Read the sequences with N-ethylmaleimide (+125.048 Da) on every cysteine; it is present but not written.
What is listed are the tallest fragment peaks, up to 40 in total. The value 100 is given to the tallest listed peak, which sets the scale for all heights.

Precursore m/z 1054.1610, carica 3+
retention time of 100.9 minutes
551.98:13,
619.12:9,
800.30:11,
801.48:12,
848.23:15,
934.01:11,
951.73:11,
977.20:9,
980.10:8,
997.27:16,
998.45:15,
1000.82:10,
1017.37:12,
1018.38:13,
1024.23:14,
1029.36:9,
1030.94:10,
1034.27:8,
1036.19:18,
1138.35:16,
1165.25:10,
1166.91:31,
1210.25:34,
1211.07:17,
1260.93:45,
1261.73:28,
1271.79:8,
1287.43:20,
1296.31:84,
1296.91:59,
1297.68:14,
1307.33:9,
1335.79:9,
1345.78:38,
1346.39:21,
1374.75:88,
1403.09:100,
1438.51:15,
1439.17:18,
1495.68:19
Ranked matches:
1. AVNAGGVATSGLEMSQNAMHLSWSAAEVDEK | secure, 99%
PTMs: none | Intensity explained: 58% | Cleavages seen: 14 of 30 | Neutral mass: 3159.461 Da | Residues the ladder does not order: A1-V2, L12-M14, S15-S22, S24-A26, E27-K31
Peak assignments:
551.98:13 <unknown>,
619.12:9 <y5>,
800.30:11 <a10>,
801.48:12 <unknown>,
848.23:15 <y8>,
934.01:11 <unknown>,
951.73:11 <y17 2+>,
977.20:9 <unknown>,
980.10:8 <unknown>,
997.27:16 <unknown>,
998.45:15 <unknown>,
1000.82:10 <unknown>,
1017.37:12 <y18 2+ or y9-NH3>,
1018.38:13 <unknown>,
1024.23:14 <unknown>,
1029.36:9 <unknown>,
1030.94:10 <unknown>,
1034.27:8 <y9>,
1036.19:18 <unknown>,
1138.35:16 <y20 2+>,
1165.25:10 <unknown>,
1166.91:31 <y21 2+>,
1210.25:34 <y22 2+>,
1211.07:17 <unknown>,
1260.93:45 <y23 2+>,
1261.73:28 <unknown>,
1271.79:8 <b26 2+>,
1287.43:20 <unknown>,
1296.31:84 <y24 2+>,
1296.91:59 <unknown>,
1297.68:14 <unknown>,
1307.33:9 <unknown>,
1335.79:9 <unknown>,
1345.78:38 <unknown>,
1346.39:21 <y25 2+>,
1374.75:88 <y26 2+>,
1403.09:100 <y27 2+>,
1438.51:15 <y28 2+>,
1439.17:18 <unknown>,
1495.68:19 <y29 2+>

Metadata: Cleavage enzyme: trypsin. Instrument = Orbitrap Fusion Lumos; fragmentation = CID. The fragment scans are low resolution (about ±0.5 m/z).